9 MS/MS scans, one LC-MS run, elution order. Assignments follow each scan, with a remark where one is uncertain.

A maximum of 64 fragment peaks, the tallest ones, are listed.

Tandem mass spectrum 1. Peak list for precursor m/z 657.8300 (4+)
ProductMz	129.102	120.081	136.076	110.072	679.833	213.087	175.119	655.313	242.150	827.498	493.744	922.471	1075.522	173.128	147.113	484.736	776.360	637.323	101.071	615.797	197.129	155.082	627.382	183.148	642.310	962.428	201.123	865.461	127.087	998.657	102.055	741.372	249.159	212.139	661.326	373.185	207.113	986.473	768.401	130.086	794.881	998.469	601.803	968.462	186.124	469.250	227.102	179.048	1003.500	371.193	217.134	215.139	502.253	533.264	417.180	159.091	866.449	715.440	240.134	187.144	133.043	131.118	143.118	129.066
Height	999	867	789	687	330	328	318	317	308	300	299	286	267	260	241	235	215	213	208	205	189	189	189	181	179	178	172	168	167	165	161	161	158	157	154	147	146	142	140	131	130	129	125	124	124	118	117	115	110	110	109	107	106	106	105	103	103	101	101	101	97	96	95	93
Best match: YRGQHVTGSPFQFTVGPLGEGGAHK with an M+1 precursor
Confidence in the match: moderate
Alternative assignments: YRGQHVTGSPFQ[Deamidated]FTVGPLGEGGAHK [very weak]
The extra dalton could be deamidation or an isotope peak.
Peak annotations for the leading candidate: imm(Q) = 101.071; imm(E) = 102.055; imm(H) = 110.072; imm(F) = 120.081; internal-GP-CO = 127.087; internal-GA = 129.066; y1-H2O = 129.102; y1-NH3 = 130.086; imm(Y) = 136.076; y1 = 147.113; internal-GP = 155.082; internal-VT-CO = 173.128; internal-VT = 201.123; b6++ = 371.193; internal-PFQ = 373.185; y5 = 469.250; b9-H2O++ = 484.736; b9++ = 493.744; b10-H2O++ = 533.264; b11++ = 615.797; b5 = 642.310; y7 = 655.313; b12++ = 679.833; b6 = 741.372; y8 = 768.401; b14-H2O++ = 794.881; y9 = 865.461; y10 = 922.471; b9-H2O = 968.462; b9 = 986.473

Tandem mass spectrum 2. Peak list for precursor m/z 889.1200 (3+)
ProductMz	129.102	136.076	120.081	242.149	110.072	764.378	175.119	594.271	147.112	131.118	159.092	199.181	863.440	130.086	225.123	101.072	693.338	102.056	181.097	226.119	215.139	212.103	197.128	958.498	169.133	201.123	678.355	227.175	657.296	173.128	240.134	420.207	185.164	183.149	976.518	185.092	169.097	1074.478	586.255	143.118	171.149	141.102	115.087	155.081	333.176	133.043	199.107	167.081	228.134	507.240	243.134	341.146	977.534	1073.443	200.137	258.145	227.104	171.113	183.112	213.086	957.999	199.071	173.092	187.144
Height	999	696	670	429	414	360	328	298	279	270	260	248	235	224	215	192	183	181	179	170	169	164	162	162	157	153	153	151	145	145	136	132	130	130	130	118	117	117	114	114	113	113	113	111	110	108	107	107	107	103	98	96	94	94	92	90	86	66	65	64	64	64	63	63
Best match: LQYSEEPAGREDSLILVAVSSSGEK with an M+1 precursor
Confidence in the match: strong
Mods: none
Share of listed intensity explained: 44%
Peak annotations: imm(Q) = 101.072; imm(E) = 102.056; y1-H2O = 129.102; y1-NH3 = 130.086; imm(Y) = 136.076; y1 = 147.112; b2-NH3 = 225.123; internal-PAG = 226.119; b2 = 242.149; y2-H2O = 258.145; y3 = 333.176; y4 = 420.207; y5 = 507.240; y6 = 594.271; y7 = 693.338; y8 = 764.378; y9 = 863.440; y19++ = 957.999; y19++ iso1 = 958.498; y10 = 976.518

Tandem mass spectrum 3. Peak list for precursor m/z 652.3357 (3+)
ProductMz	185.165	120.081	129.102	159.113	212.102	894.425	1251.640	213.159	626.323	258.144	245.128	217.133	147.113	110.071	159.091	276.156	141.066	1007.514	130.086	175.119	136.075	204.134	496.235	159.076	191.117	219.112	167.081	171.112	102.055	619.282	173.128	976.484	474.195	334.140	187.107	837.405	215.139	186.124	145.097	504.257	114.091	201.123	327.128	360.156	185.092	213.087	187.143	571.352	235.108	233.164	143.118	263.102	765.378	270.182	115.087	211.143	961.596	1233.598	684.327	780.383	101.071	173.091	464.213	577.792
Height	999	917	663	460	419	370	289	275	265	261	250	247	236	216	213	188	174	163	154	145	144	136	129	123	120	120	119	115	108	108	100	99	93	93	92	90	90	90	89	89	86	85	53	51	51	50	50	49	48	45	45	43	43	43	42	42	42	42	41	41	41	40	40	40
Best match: VLGTAFDPFLGGKNFDEK
Confidence in the match: very strong
Mods: none
Mass error: +0.8 ppm
Share of listed intensity explained: 68%
Peak annotations: imm(E) = 102.055; imm(F) = 120.081; y1-H2O = 129.102; y1-NH3 = 130.086; internal-GT-H2O = 141.066; internal-LG-CO = 143.118; internal-TA-CO = 145.097; y1 = 147.113; internal-GT = 159.076; internal-LG = 171.112; internal-TA = 173.091; internal-DP-CO = 185.092; a2 = 185.165; internal-GK = 186.124; internal-AF-CO = 191.117; internal-DP = 213.087; b2 = 213.159; internal-PF-CO = 217.133; internal-AF = 219.112; internal-FD-CO = 235.108; internal-PF = 245.128; y2-H2O = 258.144; internal-FD = 263.102; b3 = 270.182; y2 = 276.156; internal-AFD = 334.140; internal-FDP = 360.156; y9++ = 504.257; y10++ = 577.792; y11++ = 626.323; y6 = 780.383; y7 = 837.405; y8 = 894.425; y9 = 1007.514; y11 = 1251.640

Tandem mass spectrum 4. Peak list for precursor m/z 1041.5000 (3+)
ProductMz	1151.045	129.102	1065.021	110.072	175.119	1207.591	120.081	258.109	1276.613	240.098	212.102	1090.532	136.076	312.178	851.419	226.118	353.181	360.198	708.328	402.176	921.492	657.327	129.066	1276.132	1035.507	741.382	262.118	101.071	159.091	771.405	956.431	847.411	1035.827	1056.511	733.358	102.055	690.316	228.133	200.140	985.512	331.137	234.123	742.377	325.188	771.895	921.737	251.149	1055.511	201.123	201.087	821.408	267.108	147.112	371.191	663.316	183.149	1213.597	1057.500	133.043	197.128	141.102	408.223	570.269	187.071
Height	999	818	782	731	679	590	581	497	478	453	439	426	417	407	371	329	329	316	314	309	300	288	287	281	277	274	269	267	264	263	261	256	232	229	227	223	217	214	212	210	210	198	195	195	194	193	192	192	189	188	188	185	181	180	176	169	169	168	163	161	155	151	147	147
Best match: EQLAEHLGDC[Carbamidomethyl]GLQEGWLLVC[Carbamidomethyl]RPAEGGAR with an M+1 precursor
Confidence in the match: strong
Mods: carbamidomethylation on C10 and carbamidomethylation on C20
Share of listed intensity explained: 51%
Peak annotations: imm(Q) = 101.071; a1 = 102.055; imm(H) = 110.072; internal-GA = 129.066; imm(C(cam)) = 133.043; imm(W) = 159.091; y1 = 175.119; internal-EG = 187.071; internal-AE = 201.087; b2-H2O = 240.098; internal-HL = 251.149; b2 = 258.109; internal-EH = 267.108; b3-H2O = 353.181; y4 = 360.198; b3 = 371.191; y7 = 657.327; b6-H2O = 690.316; b6 = 708.328; y14++ = 771.405; b7 = 821.408; y9-NH3 = 956.431; prec-NH3+++ = 1035.507; y10-NH3 = 1055.511; y19-NH3++ = 1056.511; y19++ = 1065.021; y21++ = 1151.045; y22++ = 1207.591; y23++ = 1276.132

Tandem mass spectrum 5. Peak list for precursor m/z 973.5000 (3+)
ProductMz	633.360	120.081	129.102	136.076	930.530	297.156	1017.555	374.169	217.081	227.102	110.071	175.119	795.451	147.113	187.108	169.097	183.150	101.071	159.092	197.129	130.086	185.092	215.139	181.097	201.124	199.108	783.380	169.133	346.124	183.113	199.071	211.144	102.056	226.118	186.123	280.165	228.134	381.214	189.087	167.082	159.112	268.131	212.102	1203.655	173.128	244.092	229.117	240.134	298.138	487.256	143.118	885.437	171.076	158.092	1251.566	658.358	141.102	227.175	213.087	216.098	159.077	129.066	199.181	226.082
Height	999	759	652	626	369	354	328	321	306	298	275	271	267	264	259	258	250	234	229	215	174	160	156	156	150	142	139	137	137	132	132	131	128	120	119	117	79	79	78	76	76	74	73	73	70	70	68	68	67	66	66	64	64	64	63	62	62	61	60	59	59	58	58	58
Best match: VSESPSPVTTNTPAQFASVSPTVPEFLK with an M+1 precursor
Confidence in the match: strong
Mods: none
Share of listed intensity explained: 48%
Peak annotations: imm(Q) = 101.071; imm(E) = 102.056; imm(F) = 120.081; y1-H2O = 129.102; y1-NH3 = 130.086; y1 = 147.113; a2 = 159.112; b2-H2O = 169.097; b2 = 187.108; internal-PAQ = 297.156; b3-H2O = 298.138; internal-PEF = 374.169; internal-PSPV = 381.214; internal-PEFL = 487.256; y5 = 633.360; b8 = 783.380; y8 = 930.530; y9 = 1017.555; y11 = 1203.655

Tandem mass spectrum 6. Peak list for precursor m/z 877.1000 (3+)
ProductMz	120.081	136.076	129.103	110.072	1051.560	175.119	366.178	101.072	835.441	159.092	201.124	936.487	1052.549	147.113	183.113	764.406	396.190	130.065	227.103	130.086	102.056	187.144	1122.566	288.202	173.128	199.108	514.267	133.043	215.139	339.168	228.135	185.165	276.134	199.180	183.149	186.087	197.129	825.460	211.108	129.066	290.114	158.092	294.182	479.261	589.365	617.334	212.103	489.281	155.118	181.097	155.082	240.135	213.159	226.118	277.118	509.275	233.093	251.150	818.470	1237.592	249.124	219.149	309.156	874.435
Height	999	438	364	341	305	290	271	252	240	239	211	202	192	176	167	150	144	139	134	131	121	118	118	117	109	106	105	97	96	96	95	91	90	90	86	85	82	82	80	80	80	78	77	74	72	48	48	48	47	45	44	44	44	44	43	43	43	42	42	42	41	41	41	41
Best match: LDHIPPNSLFQEDWTAFQNSIR with an M+1 precursor
Confidence in the match: strong
Mods: none
Share of listed intensity explained: 52%
Peak annotations: imm(Q) = 101.072; imm(E) = 102.056; imm(H) = 110.072; imm(F) = 120.081; y1-NH3 = 158.092; imm(W) = 159.092; y1 = 175.119; a2 = 201.124; b2-H2O = 211.108; internal-PN = 212.103; b4++ = 240.135; internal-HI = 251.150; internal-FQ = 276.134; y2 = 288.202; internal-PPN = 309.156; b3 = 366.178; internal-PPNS = 396.190; b4 = 479.261; y4 = 489.281; internal-PPNSL = 509.275; y5 = 617.334; y6 = 764.406; y7 = 835.441; b8 = 874.435; y8 = 936.487; y9 = 1122.566; y10 = 1237.592

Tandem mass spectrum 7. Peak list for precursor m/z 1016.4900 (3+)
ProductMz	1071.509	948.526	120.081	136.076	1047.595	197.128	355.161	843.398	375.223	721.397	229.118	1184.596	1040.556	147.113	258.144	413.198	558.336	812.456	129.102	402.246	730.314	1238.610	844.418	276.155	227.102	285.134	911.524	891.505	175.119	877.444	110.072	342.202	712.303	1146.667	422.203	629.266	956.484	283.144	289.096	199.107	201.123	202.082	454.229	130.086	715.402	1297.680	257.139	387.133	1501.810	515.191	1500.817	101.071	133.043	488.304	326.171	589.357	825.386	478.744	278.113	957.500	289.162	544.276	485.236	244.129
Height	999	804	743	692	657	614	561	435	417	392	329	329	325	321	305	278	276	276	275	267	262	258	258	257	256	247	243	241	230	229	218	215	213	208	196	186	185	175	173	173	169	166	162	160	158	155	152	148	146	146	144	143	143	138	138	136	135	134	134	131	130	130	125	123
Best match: HFTNETLLDILFYN[Deamidated]SPTYC[Carbamidomethyl]QTIVEK
Confidence in the match: moderate
Alternative assignments: HFTNETLLDILFYNSPTYC[Carbamidomethyl]QTIVEK with an M+1 precursor [very weak]
The extra dalton could be deamidation or an isotope peak.
Peak annotations for the leading candidate: imm(Q) = 101.071; imm(H) = 110.072; imm(F) = 120.081; y1-H2O = 129.102; y1-NH3 = 130.086; imm(C(cam)) = 133.043; imm(Y) = 136.076; y1 = 147.113; internal-PT = 199.107; internal-LD-CO = 201.123; internal-LD = 229.118; a2 = 257.139; y2-H2O = 258.144; y2 = 276.155; b2 = 285.134; internal-C[Carbamidomethyl]Q = 289.096; internal-LLD = 342.202; y3 = 375.223; b7-H2O++ = 413.198; b7++ = 422.203; b8++ = 478.744; y4 = 488.304; y5 = 589.357; b5 = 629.266; b6-H2O = 712.303; b6 = 730.314; b7-H2O = 825.386; b7 = 843.398; y7 = 877.444; b8 = 956.484; b9 = 1071.509; b10 = 1184.596; y10 = 1238.610; b11 = 1297.680

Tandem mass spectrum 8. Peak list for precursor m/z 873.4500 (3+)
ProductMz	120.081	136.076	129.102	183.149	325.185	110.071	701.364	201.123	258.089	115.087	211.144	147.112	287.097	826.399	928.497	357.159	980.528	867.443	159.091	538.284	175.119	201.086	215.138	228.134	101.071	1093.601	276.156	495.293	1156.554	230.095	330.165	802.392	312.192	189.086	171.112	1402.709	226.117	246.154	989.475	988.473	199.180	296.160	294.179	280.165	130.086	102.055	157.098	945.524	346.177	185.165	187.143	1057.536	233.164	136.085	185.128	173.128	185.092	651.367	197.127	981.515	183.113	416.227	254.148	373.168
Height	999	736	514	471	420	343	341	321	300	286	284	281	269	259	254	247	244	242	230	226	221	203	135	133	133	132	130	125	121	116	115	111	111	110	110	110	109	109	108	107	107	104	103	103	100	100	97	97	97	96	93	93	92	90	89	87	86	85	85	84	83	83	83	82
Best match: EALSDLQSPLN[Deamidated]PC[Carbamidomethyl]VILSELYVEK
Confidence in the match: weak
Alternative assignments: EALSDLQSPLNPC[Carbamidomethyl]VILSELYVEK with an M+1 precursor [very weak]; EALSDLQ[Deamidated]SPLNPC[Carbamidomethyl]VILSELYVEK [very weak]
Peak annotations for the leading candidate: imm(Q) = 101.071; a1 = 102.055; y1-H2O = 129.102; y1-NH3 = 130.086; imm(Y) = 136.076; y1 = 147.112; b2 = 201.086; y2 = 276.156; b3-H2O = 296.160; internal-LSE = 330.165; internal-PC[Carbamidomethyl]V = 357.159; y4 = 538.284; y5 = 651.367; b8-H2O = 826.399; y7 = 867.443; y8 = 980.528; y9 = 1093.601

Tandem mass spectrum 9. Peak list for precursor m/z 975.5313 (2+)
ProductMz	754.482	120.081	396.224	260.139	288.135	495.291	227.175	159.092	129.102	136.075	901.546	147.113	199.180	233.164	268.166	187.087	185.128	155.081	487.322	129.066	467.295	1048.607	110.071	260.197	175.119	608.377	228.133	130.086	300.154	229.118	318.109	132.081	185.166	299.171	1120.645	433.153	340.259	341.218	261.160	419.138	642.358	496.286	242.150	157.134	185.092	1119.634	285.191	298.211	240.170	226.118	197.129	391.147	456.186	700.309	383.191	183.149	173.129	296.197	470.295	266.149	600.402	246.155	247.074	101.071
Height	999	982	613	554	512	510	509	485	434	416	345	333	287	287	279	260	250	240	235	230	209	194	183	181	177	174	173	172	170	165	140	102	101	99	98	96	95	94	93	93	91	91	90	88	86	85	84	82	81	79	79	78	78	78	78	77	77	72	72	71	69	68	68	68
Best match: TWMDALLAFFPGLQVLK
Confidence in the match: very strong
Mods: none
Mass error: -0.2 ppm
Share of listed intensity explained: 61%
Peak annotations: imm(Q) = 101.071; imm(F) = 120.081; y1-H2O = 129.102; y1-NH3 = 130.086; y1 = 147.113; imm(W) = 159.092; a2 = 260.139; y2 = 260.197; internal-PGL = 268.166; b2 = 288.135; internal-ALL = 298.211; internal-GLQ = 299.171; internal-DAL = 300.154; internal-MDA = 318.109; internal-LQV = 341.218; internal-PGLQ = 396.224; internal-WMD = 433.153; y4-NH3 = 470.295; y4 = 487.322; internal-PGLQV = 495.291; y5 = 600.402; internal-PGLQVL = 608.377; b6-H2O = 700.309; y7 = 754.482; y8 = 901.546; y9 = 1048.607; y10 = 1119.634; y10 iso1 = 1120.645

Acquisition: Sample organism: Homo sapiens. Conditions of this sample: strain: ZR-75-1; material: cultured breast cancer cells; health: breast carcinoma cell line; method: label-free LC-MS/MS, Q Exactive. Protease for the digest: trypsin. Ions fragmented via HCD.